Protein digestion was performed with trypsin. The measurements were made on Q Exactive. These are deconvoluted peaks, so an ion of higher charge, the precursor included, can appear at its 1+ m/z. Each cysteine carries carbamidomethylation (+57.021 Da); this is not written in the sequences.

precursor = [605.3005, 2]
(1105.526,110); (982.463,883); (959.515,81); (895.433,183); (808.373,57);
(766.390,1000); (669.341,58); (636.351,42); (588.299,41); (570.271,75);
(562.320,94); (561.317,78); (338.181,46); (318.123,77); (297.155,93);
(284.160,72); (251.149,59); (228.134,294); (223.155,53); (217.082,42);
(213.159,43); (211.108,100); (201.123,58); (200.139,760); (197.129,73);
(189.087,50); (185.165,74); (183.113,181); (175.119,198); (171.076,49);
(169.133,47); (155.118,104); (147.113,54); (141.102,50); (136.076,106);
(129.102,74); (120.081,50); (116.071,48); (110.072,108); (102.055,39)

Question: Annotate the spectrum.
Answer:
y(1) +R: 175.119
y(2) +Y: 338.181
y(4) +MT: 570.271
y(5) +V: 669.341
y(6) +P: 766.390
y(7) +E: 895.433
y(8) +S: 982.463
b(2) +NL: 228.134
b(2)-NH3: 211.108
b(3)-H2O: 297.155
a(2): 200.139
int(PV-CO): 169.133
int(LS-H2O): 183.113
int(SE-CO): 189.087
int(PV): 197.129
int(LS): 201.123
int(SE): 217.082
immonium E: 102.055
immonium Y: 136.076

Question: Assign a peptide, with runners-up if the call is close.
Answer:
- NLSEPVMTYR - very high

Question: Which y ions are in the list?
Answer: y1, y2, y4, y5, y6, y7 and y8.

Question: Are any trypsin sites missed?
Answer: None were missed.

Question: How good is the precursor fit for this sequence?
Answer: A theoretical m/z of 605.3003 puts the error at +0.4 ppm.